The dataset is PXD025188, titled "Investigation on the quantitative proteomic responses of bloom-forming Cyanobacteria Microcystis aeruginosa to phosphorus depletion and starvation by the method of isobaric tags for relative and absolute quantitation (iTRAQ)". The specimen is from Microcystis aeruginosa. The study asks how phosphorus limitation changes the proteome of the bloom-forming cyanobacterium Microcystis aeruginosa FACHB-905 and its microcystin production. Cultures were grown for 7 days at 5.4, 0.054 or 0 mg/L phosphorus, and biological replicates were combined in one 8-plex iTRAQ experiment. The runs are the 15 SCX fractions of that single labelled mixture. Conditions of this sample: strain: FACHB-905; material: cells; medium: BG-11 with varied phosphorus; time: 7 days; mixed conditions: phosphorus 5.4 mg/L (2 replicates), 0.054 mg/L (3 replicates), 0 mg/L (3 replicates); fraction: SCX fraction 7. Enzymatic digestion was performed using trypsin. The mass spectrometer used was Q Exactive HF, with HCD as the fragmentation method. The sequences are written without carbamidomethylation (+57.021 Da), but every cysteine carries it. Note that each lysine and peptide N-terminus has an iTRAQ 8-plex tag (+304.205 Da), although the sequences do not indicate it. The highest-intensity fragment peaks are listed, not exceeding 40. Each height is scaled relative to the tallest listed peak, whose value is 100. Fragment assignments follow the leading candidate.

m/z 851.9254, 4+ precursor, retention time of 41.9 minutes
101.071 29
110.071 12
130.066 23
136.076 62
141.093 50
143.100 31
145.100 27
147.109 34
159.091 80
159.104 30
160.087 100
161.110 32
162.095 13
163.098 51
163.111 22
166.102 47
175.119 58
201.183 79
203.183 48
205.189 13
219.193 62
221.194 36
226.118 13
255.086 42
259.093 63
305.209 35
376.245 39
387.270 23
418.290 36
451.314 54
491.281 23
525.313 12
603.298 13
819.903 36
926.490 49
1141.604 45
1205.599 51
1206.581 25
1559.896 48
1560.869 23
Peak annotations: y1 +R at 175.12 | y11 at 1205.60 | y11^2 at 603.30 | b6 at 926.49 | b13^2 at 819.90 | y5-64 at 525.31 | y11-64 at 1141.60 | imm Q at 101.07 | imm H at 110.07 | imm Y at 136.08 | imm W at 159.09
Sequences that fit:
- HGVDVNPDGTQVDYIWVPGSFEVPM[Oxidation]VAR (prob. 60%)
Measured neutral mass: 3403.672 Da